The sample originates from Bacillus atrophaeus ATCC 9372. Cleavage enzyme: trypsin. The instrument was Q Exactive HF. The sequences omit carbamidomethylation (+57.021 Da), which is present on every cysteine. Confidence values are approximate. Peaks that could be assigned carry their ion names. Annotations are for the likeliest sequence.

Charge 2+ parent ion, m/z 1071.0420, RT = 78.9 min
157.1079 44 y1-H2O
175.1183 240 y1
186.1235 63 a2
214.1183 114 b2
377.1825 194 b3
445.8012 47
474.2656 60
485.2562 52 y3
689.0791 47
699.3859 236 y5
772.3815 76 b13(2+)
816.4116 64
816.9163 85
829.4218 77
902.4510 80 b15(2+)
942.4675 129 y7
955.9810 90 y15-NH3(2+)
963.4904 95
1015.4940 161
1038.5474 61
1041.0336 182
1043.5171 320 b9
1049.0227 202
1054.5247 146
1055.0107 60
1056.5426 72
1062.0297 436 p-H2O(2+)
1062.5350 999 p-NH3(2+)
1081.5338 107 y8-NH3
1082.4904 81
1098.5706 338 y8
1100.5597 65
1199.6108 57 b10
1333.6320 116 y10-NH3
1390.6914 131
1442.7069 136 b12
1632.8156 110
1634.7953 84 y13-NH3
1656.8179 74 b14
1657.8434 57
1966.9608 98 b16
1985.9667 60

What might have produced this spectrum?
NVYLTSLHDRNETLFYR
Probability correct: 99%